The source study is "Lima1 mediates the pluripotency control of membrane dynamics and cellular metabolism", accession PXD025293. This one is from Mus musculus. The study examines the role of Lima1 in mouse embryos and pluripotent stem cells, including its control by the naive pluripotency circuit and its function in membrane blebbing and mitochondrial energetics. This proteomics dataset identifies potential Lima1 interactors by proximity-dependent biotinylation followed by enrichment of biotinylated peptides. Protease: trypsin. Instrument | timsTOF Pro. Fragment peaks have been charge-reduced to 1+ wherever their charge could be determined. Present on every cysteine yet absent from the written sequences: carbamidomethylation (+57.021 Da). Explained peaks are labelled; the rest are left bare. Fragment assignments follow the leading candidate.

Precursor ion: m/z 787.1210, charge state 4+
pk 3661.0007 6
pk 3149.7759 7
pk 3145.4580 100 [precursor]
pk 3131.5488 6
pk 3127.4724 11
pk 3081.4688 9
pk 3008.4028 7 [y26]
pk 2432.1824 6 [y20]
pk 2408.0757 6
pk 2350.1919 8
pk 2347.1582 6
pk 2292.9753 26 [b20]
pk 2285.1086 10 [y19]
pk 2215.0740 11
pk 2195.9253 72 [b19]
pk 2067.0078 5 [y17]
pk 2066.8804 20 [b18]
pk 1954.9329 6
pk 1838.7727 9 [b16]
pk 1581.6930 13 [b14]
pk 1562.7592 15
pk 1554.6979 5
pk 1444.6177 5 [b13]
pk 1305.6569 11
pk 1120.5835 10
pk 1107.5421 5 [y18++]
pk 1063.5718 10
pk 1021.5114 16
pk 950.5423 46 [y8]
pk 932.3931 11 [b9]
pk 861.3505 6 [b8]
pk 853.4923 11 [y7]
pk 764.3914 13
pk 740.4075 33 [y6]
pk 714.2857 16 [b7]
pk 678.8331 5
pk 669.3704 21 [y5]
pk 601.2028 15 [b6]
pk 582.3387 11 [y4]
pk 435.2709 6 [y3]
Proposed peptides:
  HGSGM(ox)DLFAFIDHHPCLDEPLASFIFR (very strong, 99%)
Modified residues: oxidation on M5; Formula: C143H205N37O40S2; Intensity explained: 74%; Bond coverage: 16 of 26; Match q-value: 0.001; Neutral mass: 3144.455 Da; Residues whose order the peaks leave open: G2-D6, I11-H13, P15-C16, L17-D18, I25-R27